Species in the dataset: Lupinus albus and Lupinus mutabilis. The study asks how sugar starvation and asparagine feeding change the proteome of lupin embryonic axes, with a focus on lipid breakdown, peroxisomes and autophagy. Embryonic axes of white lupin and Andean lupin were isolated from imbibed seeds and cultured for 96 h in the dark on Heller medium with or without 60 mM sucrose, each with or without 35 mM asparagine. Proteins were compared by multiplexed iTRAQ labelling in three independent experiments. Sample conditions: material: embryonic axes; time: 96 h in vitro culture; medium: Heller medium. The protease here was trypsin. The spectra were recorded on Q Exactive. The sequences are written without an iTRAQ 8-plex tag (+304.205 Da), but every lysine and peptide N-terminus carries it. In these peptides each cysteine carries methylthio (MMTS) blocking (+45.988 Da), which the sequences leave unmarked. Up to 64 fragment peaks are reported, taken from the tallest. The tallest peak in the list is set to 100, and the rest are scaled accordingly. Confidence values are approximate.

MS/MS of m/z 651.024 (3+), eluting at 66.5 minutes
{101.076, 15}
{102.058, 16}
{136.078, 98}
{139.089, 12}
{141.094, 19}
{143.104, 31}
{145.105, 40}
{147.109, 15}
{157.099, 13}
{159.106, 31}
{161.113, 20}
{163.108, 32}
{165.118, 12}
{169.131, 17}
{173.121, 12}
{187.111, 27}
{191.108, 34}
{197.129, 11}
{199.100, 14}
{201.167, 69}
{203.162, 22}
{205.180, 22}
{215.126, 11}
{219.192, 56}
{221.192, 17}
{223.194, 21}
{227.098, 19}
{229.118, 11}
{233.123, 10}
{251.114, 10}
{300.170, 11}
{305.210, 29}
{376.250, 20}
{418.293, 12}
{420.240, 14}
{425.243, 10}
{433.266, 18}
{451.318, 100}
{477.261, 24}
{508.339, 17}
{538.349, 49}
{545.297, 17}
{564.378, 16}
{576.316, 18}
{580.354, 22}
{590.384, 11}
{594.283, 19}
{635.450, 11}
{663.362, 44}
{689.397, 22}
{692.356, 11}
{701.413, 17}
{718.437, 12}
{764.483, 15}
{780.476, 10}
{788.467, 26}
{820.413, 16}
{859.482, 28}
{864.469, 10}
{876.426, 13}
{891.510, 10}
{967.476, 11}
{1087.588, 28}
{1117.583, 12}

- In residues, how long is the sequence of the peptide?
  Number of residues: 11.

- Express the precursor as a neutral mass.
  Neutral mass: 1950.050 Da; formula: (m/z − 1.00728) × 3.

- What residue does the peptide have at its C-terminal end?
  Lysine, written K.

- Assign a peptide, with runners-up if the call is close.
  QTEPVIDYYSK - 99%

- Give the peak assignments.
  [(451.318, "y1"), (136.078, "Imm-Y"), (538.349, "y2"), (663.362, "b3"), (305.210, "whole tag"), (859.482, "b5"), (1087.588, "b7"), (433.266, "b1"), (701.413, "y3"), (864.469, "y4")]

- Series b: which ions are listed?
  b1, b3, b5 and b7.

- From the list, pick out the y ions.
  y1, y2, y3 and y4.

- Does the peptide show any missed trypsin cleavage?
  None.